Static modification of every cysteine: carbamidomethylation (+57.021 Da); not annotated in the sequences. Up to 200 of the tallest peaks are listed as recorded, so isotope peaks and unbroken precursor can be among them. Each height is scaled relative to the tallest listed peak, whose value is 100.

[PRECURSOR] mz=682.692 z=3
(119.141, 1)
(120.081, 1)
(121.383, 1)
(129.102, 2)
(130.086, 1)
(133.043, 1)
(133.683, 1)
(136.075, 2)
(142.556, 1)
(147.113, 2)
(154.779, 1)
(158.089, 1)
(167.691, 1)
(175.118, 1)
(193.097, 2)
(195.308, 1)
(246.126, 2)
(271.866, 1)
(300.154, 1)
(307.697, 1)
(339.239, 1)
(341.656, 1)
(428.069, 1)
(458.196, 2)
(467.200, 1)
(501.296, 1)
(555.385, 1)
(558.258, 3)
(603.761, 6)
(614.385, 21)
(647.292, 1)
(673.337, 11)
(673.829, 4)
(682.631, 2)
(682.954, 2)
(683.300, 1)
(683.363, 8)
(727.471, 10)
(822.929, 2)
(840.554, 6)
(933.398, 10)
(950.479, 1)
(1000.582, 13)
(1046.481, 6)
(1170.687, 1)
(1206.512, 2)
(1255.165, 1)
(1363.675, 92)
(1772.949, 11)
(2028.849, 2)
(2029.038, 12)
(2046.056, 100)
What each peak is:
147.113,y1
614.385,y5
307.697,y5++
727.471,y6
840.554,y7
1000.582,y8
1170.687,y10
822.929,y14++
1772.949,y15
933.398,b8
467.200,b8++
1046.481,b9
1206.512,b10
603.761,b10++
950.479,b16++
129.102,y1-H2O
130.086,y1-NH3
193.097,b3-NH3++
458.196,b8-H2O++
133.043,a1
246.126,a2
2046.056,precursor
339.239,int. PLK
Putative IDs:
1. CIKDEETGLCLLPLKEK	secure, 99%
Modified residues: only the fixed ones
Share of listed intensity explained: 57%
Bonds covered: 9 of 16
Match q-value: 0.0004
Protein match: Desmoplakin (Dsp, E9Q557)
Precursor neutral mass: 2045.054 Da

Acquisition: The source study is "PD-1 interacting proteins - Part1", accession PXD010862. The analysed material came from Mus musculus. Short-term expanded CD4+ T cells were lysed in n-dodecyl-β-maltoside buffer. Affinity purification was on Strep-Tactin beads with D-biotin elution, then tryptic digestion. Analysis was on an Orbitrap Fusion Lumos using DDA HCD for the spectral library and SWATH-MS for quantification. Conditions of this sample: material: CD4+ effector T cells; extract: Strep-Tactin affinity purification of PD-1 complexes. Enzyme used for proteolysis: trypsin. Acquisition instrument: Orbitrap Fusion Lumos. Multiply charged fragments may be listed at their singly charged m/z, since the data were charge-deconvoluted.